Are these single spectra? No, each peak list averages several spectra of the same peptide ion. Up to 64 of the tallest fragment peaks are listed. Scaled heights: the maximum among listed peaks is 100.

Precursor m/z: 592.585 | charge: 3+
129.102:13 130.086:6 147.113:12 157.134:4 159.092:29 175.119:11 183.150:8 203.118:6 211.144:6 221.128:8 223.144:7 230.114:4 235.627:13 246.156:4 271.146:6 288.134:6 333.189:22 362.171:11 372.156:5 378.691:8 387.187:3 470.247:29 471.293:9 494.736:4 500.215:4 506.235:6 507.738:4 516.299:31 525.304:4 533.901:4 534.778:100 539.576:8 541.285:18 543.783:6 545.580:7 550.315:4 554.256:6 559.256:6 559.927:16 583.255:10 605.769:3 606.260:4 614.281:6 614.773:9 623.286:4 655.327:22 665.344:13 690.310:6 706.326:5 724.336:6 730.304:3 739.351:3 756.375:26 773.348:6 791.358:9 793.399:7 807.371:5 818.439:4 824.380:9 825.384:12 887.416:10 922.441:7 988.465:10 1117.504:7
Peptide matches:
1. T(+79.97)FTTQETMTNAHSAR (good)
2. TFT(+79.97)TQETMTNAHSAR (speculative)
The doubt is over which residue is modified.
Formula: C69H111N22O29PS | Share of listed intensity explained: 38% | Backbone bonds with an ion: 12 of 14 | Protein: Glucose-6-phosphate isomerase (pgi, P0A6T1) | Protein positions: 209-223 | Organism: Escherichia coli | Order not fixed by the main ion series: T1-F2
Marked peaks, assuming the first: [(175.119, "y1"), (235.627, "y4++"), (246.156, "y2"), (271.146, "y5++"), (333.189, "y3"), (378.691, "y7++"), (470.247, "y4"), (494.736, "y9++"), (541.285, "y5"), (559.256, "y10++"), (559.927, "p-H3PO4+++"), (614.281, "y11-H2O++"), (614.773, "y11-NH3++"), (623.286, "y11++"), (655.327, "y6"), (690.310, "b6-H3PO4"), (724.336, "y13++"), (739.351, "y7-NH3"), (756.375, "y7"), (791.358, "b7-H3PO4"), (887.416, "y8"), (988.465, "y9"), (1117.504, "y10")]

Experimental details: The sample is from Escherichia coli. Which fragmentation method? HCD.